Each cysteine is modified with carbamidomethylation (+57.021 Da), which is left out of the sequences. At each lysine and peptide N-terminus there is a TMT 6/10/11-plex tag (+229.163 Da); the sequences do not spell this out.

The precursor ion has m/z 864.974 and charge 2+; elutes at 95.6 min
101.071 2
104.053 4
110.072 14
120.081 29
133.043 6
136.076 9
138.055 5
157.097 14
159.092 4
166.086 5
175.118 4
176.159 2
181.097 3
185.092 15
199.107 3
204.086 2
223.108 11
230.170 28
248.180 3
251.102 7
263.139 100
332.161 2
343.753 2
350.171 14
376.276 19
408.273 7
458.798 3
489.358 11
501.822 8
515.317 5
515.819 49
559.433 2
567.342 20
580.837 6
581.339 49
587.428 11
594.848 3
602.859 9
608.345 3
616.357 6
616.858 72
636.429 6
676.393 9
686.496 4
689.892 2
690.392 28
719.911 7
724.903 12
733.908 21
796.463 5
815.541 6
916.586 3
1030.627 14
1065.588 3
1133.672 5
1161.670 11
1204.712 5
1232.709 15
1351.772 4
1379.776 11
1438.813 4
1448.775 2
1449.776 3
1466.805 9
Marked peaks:
mz,ion
166.086,y1 +F
263.139,y2 +P
350.171,y3 +S
587.428,b1 +K
686.496,b2 +V
815.541,b3 +E
916.586,b4 +T
1030.627,b5 +N
515.819,b5²⁺
1161.670,b6 +M
581.339,b6²⁺
1232.709,b7 +A
616.858,b7²⁺
1379.776,b8 +F
690.392,b8²⁺
1466.805,b9 +S
733.908,b9²⁺
332.161,y3-H2O
608.345,b7-NH3²⁺
1449.776,b9-NH3
724.903,b9-H2O²⁺
559.433,a1
1133.672,a6
1204.712,a7
1351.772,a8
1438.813,a9
157.097,internal SP-CO
185.092,internal SP
104.053,imm M
120.081,imm F
230.170,whole tag
Candidate peptides: {"KVETNMAFSPF": 0.99}
Intensity explained: 72%; Protein's organism: Canis lupus; Observed mass: 1727.933 Da

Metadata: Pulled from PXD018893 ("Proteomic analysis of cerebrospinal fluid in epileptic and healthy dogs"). The material is from Canis lupus familiaris. Sample conditions: material: cerebrospinal fluid. Protein cleavage by trypsin. Data acquired on Q Exactive Plus.